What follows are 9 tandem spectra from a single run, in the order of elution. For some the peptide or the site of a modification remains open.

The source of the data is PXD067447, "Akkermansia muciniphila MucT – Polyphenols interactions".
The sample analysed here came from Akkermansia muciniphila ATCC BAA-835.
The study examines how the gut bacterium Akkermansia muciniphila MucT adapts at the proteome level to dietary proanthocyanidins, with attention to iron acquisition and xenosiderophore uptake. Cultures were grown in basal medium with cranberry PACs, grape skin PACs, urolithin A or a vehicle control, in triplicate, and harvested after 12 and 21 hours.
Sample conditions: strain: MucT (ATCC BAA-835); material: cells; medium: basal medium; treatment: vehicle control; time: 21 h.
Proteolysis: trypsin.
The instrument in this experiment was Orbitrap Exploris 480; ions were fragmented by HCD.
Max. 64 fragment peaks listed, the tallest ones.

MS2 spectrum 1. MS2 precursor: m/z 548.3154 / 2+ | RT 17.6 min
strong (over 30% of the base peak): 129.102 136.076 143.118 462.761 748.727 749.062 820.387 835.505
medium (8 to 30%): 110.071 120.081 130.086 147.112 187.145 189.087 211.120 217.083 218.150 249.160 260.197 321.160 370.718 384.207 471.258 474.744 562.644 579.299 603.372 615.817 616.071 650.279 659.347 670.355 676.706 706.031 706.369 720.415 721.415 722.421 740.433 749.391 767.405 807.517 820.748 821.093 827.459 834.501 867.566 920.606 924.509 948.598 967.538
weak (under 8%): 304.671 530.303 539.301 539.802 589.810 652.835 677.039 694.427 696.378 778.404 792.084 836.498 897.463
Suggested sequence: GIPSHIETLK as its M+1 isotope [fairly high, 90%]
Modifications: none
Residues the ladder does not order: G1-I2, I6-T8
Fragment annotation: 110.071 immonium H, 129.102 y1-H2O, 130.086 y1-NH3, 143.118 a2, 147.112 y1, 260.197 y2, 370.718 y6++, 462.761 y8++, 539.301 p-NH3++, 539.802 p-NH3++ M+1, 603.372 y5, 722.421 y6-H2O, 740.433 y6, 827.459 y7, 924.509 y8

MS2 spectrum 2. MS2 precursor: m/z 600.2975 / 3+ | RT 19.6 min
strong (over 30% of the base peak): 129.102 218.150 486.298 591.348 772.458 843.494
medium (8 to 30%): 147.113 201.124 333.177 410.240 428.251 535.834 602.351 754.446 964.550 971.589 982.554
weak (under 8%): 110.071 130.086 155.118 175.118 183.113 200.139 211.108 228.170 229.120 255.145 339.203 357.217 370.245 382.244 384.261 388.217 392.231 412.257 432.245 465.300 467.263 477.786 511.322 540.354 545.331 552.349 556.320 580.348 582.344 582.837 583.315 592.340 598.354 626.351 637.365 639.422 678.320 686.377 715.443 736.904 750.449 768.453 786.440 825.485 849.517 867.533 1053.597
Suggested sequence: unassigned

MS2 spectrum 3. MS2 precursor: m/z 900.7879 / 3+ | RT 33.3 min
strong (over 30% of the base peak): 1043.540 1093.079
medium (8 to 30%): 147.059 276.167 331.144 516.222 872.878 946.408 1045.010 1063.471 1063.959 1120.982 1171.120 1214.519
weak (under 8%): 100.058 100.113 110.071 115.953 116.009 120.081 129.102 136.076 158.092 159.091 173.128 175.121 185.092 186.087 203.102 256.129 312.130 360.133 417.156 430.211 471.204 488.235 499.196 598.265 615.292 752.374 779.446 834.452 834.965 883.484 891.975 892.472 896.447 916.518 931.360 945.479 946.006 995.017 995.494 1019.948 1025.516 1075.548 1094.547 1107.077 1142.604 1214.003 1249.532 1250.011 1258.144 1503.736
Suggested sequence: NAC[Propionamide]GVVPVVMRPPGGYTNAGVASWAR [low, 40%] or none of these [low, 60%]
Fragment annotation: 136.076 immonium Y, 158.092 a2, 159.091 immonium W, 175.121 y1, 186.087 b2, 331.144 C[Propionamide]GV internal, 360.133 b3, 417.156 b4, 430.211 C[Propionamide]GVV internal, 499.196 b5-NH3, 516.222 b5, 598.265 b6-NH3, 615.292 b6, 752.374 y15++, 892.472 b9-H2O, 945.479 y18++, 995.017 y19++, 1043.540 y20++, 1093.079 y21++, 1142.604 y22++, 1171.120 y23++, 1258.144 y24++, 1503.736 y15

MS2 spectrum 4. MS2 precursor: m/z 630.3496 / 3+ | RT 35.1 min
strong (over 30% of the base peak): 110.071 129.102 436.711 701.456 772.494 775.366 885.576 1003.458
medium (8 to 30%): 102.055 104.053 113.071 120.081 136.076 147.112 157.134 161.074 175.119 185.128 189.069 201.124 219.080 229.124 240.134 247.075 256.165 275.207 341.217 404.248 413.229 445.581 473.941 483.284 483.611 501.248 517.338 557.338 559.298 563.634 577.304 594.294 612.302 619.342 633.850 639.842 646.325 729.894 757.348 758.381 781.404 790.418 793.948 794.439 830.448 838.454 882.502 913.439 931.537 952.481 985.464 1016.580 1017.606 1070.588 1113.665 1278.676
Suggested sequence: GMLKESEPMLAALLEKK as its M+1 isotope [high, 99%]
Modifications: none
Taxon: Akkermansia muciniphila
Residues the ladder does not order: G1-M2, A12-L13
Fragment annotation: 102.055 immonium E, 104.053 immonium M, 129.102 y1-H2O, 147.112 y1, 157.134 LA-CO internal, 161.074 a2, 185.128 LA internal, 189.069 b2, 256.165 LAA internal, 275.207 y2, 404.248 y3, 436.711 b8++, 517.338 y4, 557.338 y10++, 559.298 b5, 594.294 b11++, 646.325 b6, 701.456 y6, 729.894 y13++, 757.348 b7-H2O, 772.494 y7, 775.366 b7, 793.948 y14++, 885.576 y8, 1003.458 b9, 1113.665 y10

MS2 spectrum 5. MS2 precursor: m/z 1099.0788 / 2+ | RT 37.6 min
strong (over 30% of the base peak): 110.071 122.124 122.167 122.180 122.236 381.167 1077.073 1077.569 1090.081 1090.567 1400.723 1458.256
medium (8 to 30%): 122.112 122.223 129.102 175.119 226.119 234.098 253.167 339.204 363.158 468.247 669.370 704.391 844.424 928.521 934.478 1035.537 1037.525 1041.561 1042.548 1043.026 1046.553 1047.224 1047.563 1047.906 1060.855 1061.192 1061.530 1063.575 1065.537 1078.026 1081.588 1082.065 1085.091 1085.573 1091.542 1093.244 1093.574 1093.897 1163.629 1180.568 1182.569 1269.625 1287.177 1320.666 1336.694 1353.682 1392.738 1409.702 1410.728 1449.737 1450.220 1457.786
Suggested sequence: LRITGSQATPC[Propionamide]ISEFSLFR [very low, 35%] or none of these [medium, 65%]
Fragment annotation: 175.119 y1, 253.167 b2-NH3, 669.370 y5, 928.521 b9, 1090.081 p-H2O++, 1090.567 p-NH3++, 1269.625 y10

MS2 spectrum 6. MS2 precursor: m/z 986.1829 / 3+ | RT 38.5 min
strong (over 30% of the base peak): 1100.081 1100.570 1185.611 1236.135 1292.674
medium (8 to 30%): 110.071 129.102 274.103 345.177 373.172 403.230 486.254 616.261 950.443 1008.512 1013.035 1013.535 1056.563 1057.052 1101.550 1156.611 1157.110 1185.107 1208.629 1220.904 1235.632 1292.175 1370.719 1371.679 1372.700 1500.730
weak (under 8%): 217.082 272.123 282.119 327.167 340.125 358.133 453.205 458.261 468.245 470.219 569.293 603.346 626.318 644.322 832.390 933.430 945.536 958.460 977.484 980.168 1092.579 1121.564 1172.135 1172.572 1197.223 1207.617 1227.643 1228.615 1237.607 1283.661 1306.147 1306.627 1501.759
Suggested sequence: TDGVLTGISSGAALWAATQVARRPEN[Deamidated]EGK [medium, 70%] or TDGVLTGISSGAALWAATQ[Deamidated]VARRPENEGK [very low, 20%]
Taxon: Akkermansia muciniphila
Fragment annotation (first sequence): 129.102 y1-H2O, 217.082 b2, 272.123 DGV internal, 274.103 b3, 345.177 a4, 373.172 b4, 458.261 a5, 468.245 b5-H2O, 486.254 b5, 569.293 b6-H2O, 626.318 b7-H2O, 644.322 b7, 980.168 p-H2O+++, 1013.535 y19++, 1057.052 y20++, 1100.570 y21++, 1156.611 y10, 1157.110 y22++, 1185.611 y23++, 1236.135 y24++, 1283.661 y25-H2O++, 1292.674 y25++, 1370.719 y27++

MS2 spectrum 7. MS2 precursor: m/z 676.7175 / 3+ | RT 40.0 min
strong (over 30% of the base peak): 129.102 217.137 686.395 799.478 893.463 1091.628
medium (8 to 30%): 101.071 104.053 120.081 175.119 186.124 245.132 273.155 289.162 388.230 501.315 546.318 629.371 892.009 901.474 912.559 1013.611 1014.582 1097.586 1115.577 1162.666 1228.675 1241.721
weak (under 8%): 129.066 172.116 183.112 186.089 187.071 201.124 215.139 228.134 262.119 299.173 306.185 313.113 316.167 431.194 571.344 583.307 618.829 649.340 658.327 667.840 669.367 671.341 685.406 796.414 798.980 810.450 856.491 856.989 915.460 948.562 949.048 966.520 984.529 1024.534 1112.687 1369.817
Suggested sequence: MLADAGVKEVTLLGQIVNR as its M+1 isotope [high, 99%]
Modifications: none
Taxon: Akkermansia muciniphila
Residues the ladder does not order: A5-V7
Fragment annotation: 101.071 immonium Q, 104.053 immonium M, 129.066 AG internal, 175.119 y1, 183.112 VT-H2O internal, 186.089 GQ internal, 187.071 AD internal, 201.124 VT internal, 215.139 TL internal, 217.137 a2, 228.134 AGV internal, 245.132 b2, 289.162 y2, 299.173 LGQ internal, 316.167 b3, 388.230 y3, 431.194 b4, 501.315 y4, 629.371 y5, 658.327 b7, 669.367 y6-NH3, 685.406 y12++, 686.395 y6, 798.980 y15++, 799.478 y7, 856.491 y16++, 856.989 y16++ M+1, 892.009 y17++, 912.559 y8, 915.460 b9, 948.562 y18++, 1013.611 y9, 1112.687 y10, 1115.577 b11, 1228.675 b12, 1241.721 y11, 1369.817 y12

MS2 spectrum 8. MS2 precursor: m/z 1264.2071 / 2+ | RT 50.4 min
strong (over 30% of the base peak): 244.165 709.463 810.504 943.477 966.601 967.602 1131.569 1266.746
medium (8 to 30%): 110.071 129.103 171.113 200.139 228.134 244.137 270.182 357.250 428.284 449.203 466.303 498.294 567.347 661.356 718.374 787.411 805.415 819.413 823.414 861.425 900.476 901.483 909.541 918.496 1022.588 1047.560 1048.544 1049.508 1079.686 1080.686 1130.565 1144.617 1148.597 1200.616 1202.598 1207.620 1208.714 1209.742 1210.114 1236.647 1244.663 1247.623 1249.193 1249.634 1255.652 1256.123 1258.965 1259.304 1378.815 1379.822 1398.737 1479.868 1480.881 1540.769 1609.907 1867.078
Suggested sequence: VAVLDYGSLETIGELGVTPALALPK as its M+1 isotope [high, 99%]
Modifications: none
Taxon: Akkermansia muciniphila
Residues the ladder does not order: V1-A2, L4-D5, I12-G13, G16-V17, P19-L21, P24-K25
Fragment annotation: 129.103 y1-H2O, 171.113 b2, 244.165 y2, 270.182 b3, 357.250 y3, 428.284 y4, 449.203 LDYG internal, 466.303 PALAL internal, 498.294 b5, 661.356 b6, 709.463 y7, 718.374 b7, 787.411 b8-H2O, 805.415 b8, 810.504 y8, 900.476 b9-H2O, 901.483 b9-H2O M+1, 918.496 b9, 966.601 y10, 967.602 y10 M+1, 1079.686 y11, 1080.686 y11 M+1, 1130.565 b11-H2O, 1131.569 b11-H2O M+1, 1148.597 b11, 1208.714 y12, 1378.815 y14, 1379.822 y14 M+1, 1479.868 y15, 1480.881 y15 M+1

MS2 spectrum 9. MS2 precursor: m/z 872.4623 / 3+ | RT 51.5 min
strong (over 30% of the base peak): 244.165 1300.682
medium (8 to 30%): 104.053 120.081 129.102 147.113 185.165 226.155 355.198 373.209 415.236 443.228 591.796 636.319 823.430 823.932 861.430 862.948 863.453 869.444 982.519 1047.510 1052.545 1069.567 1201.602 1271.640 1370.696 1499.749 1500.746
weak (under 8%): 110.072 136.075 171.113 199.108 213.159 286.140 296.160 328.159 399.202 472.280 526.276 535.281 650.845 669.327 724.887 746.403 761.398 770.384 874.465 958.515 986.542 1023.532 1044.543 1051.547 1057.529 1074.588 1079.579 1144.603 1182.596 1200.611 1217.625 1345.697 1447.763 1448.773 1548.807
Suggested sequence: LVDELESQLKELGLWDEEISIR as its M+1 isotope [fairly high, 90%]
Modifications: none
Taxon: Akkermansia muciniphila
Residues the ladder does not order: L1-V2, D3-E4, L5-E6, S7-L12, G13-L14, E17-R22
Fragment annotation: 185.165 a2, 213.159 b2, 746.403 y6, 861.430 y7, 958.515 y16++, 1047.510 y8, 1079.579 y18++, 1201.602 y20++, 1217.625 y10